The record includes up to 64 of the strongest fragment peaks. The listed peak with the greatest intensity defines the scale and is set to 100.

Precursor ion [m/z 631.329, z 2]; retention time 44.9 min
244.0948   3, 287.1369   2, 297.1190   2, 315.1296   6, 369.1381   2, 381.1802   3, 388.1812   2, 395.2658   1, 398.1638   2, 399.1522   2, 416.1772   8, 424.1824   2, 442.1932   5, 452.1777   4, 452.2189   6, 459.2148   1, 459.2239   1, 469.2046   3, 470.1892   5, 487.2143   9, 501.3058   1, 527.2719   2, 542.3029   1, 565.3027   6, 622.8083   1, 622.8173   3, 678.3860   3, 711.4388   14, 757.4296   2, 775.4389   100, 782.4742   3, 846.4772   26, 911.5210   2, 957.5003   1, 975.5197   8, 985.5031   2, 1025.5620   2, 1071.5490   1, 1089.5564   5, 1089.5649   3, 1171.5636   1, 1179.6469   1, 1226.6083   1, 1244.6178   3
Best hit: TANEAPLLAM[Oxidation]SK [0.99]
Mods: oxidation on M10 | Elemental formula: C53H92N14O19S | Explained intensity: 88% | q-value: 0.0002 | Protein match: Uncharacterized protein (A0A6M4B9T0) | Position in protein: 293-304 | Measured neutral mass: 1260.643 Da | Order taken from the database: T1-A2, M10-K12
Peak labels: NE internal (244.09) | b3 (287.14) | ANE-H2O internal (297.12) | ANE internal (315.13) | y3 (381.18) | a4 (388.18) | APLL internal (395.27) | b4-H2O (398.16) | b4-NH3 (399.15) | b4 (416.18) | y4 (452.22) | a5 (459.22) | b5-H2O (469.20) | b5-NH3 (470.19) | b5 (487.21) | y5-CH4SO (501.31) | PLLAM[Oxidation] internal (542.30) | y5 (565.30) | parent-NH3²⁺ (622.82) | y6 (678.39) | y7-CH4SO (711.44) | y7-H2O (757.43) | y7 (775.44) | y8-CH4SO (782.47) | y8 (846.48) | y9-CH4SO (911.52) | y9-H2O (957.50) | y9 (975.52) | y10-CH4SO (1025.56) | y10-H2O (1071.55) | y10 (1089.56)

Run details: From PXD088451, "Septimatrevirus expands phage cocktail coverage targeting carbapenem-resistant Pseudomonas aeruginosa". Proteins extracted in SDT buffer at 95°C, FASP digestion with trypsin, peptides extracted with formic acid/acetonitrile into PEG-preloaded vials; nanoLC (RSLC, 2-column, 108 min) DDA on timsTOF HT. The sample was digested using trypsin. Spectrometer: timsTOF HT.